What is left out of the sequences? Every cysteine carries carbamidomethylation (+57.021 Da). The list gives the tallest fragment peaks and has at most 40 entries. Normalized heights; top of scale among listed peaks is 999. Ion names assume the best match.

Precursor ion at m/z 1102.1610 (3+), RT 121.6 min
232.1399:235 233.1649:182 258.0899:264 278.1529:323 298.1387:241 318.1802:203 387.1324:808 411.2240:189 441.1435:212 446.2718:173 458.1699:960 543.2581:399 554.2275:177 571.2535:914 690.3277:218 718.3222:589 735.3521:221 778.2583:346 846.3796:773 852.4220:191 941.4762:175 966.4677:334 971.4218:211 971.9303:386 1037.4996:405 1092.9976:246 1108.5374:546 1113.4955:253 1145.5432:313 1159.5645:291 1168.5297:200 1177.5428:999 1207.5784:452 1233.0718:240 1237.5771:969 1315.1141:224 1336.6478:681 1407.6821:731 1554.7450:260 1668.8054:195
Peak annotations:
278.1529  y2 +MK
941.4762  y8
1207.5784  y10 +HE
971.4218  y17^2
258.0899  b2 +CP
387.1324  b3 +E
458.1699  b4 +A
571.2535  b5 +L
718.3222  b6 +F
846.3796  b7 +Q
1092.9976  y19-NH3^2
543.2581  a5
690.3277  a6
298.1387  internal PEA
318.1802  internal FLG
411.2240  internal PEAL
971.9303  y17^2+i
Putative peptide: CPEALFQPCFLGMESCGIHETTFNSIMK
P(correct): 0.90
Mods: only the fixed ones; Theoretical neutral mass: 3303.4531 Da; Matched intensity: 47%; Cleavages seen: 10 of 27; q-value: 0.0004; Measured neutral mass: 3303.461 Da; Residues whose order the peaks leave open: C1-P2, P8-L11, G12-I18, H19-E20, T21-I26, M27-K28

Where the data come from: The sample material stems from Homo sapiens. Sample conditions: strain: MiaPaCa-2; material: cell lysate immunoprecipitate; genotype: Flag-NUPR1 overexpression; treatment: control (complete DMEM); time: 24 h; extract: anti-Flag immunoprecipitation. Protease for the digest: trypsin. Spectra from Q Exactive Plus, fragmentation method HCD.